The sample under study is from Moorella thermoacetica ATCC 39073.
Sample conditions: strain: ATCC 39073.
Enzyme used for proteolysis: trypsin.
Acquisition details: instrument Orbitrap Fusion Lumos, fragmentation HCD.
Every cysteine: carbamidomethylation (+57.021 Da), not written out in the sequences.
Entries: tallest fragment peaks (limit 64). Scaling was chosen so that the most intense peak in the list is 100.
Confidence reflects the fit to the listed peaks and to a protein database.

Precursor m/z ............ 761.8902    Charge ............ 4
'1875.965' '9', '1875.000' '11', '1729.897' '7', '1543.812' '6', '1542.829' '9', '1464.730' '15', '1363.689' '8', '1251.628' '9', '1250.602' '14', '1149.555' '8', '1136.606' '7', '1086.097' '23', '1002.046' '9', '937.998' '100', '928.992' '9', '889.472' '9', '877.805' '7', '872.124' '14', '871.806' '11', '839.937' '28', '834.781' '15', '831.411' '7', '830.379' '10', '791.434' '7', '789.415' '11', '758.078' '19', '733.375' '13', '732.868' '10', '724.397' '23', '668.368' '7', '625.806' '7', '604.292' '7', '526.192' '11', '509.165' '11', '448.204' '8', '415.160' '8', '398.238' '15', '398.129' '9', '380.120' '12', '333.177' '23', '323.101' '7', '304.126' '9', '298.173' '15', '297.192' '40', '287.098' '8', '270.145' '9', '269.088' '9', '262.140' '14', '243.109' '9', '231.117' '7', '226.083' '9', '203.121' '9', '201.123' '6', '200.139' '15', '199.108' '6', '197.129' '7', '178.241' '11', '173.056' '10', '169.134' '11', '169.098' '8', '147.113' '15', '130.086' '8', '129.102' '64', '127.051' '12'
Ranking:
  GDNQQMVTPAKPVTLTLTYRPEGVDADK, probability 0.99
Mods: none
Molecular formula: C131H214N36O45S
Calculated mass: 3043.5284 Da
Error: +1.1 ppm
Explained intensity: 79%
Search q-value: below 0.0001
Order taken from the database: G1-D2, M6-V7, P9-A10, Y19-E22, G23-V24
Identified fragments: 937.998 y17 2+, 129.102 y1-H2O, 297.192 internal PAK, 839.937 y15 2+, 1086.097 y20 2+, 333.177 y3, 724.397 y20 3+, 758.078 y21 3+, 147.113 y1, 834.781 y23 3+, 200.139 internal AK, 398.238 internal TPAK, 1464.730 y13, 262.140 y2, 1250.602 y11, 733.375 y13 2+ isotope, 169.134 internal PV-CO, 789.415 y14 2+, 1875.000 y17, 526.192 b5-NH3, 173.056 b2, 732.868 y13 2+, 398.129 b4-NH3, 203.121 internal MV-CO, 889.472 y16 2+, 243.109 internal NQ, 269.088 b3-H2O, 928.992 y17-H2O 2+, 270.145 internal TPA, 1002.046 y18 2+, 415.160 b4, 169.098 internal PA, 287.098 b3, 448.204 y4, 1149.555 y10, 1363.689 y12, 130.086 y1-NH3, 604.292 y6, 668.368 y18 3+, 1136.606 y21 2+, 231.117 internal MV, 625.806 y11 2+, 197.129 internal PV, 199.108 internal TP, 201.123 internal VT